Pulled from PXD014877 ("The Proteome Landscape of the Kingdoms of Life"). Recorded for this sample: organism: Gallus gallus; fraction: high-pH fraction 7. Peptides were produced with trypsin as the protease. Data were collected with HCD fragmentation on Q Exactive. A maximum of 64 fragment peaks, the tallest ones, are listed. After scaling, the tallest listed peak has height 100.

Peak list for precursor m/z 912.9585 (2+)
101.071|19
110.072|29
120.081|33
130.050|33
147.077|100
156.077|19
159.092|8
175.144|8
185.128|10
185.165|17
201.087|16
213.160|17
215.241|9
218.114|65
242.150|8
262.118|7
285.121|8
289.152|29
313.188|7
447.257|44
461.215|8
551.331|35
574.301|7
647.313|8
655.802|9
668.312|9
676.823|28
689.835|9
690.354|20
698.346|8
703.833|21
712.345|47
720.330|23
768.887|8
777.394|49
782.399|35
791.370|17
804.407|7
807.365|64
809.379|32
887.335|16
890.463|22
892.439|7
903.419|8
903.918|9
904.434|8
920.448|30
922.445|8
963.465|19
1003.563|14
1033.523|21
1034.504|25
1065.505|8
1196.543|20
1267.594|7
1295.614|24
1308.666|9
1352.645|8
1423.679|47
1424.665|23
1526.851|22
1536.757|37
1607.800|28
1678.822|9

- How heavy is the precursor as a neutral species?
  M = (m/z − 1.00728) × 2 = 1823.902 Da.

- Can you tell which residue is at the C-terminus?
  Glutamine, Q.

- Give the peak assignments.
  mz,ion
101.07,imm(Q)
110.07,imm(H)
120.08,imm(F)
130.05,y1-NH3
147.08,y1
185.13,int. AI
201.09,y2-NH3
218.11,y2
242.15,int. GAL
262.12,b2
289.15,y3
313.19,int. QAI
461.22,b4
574.30,b5
668.31,b13-NH3²⁺
676.82,b13²⁺
703.83,b14-NH3²⁺
712.35,b14²⁺
768.89,b15²⁺
782.40,b7
804.41,b16²⁺
904.43,precursor-NH3²⁺
1065.51,b10
1196.54,b11
1295.61,b12
1352.65,b13
1423.68,b14
1536.76,b15
1607.80,b16
1678.82,b17

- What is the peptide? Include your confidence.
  {"FNQAIAHPGEMVGALAAQ": "99%"}

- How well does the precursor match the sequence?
  The theoretical value, m/z 912.9567, yields a relative error of +2.0 ppm.

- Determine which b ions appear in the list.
  b2, b4, b5, b7, b10, b11, b12, b13, b14, b15, b16 and b17.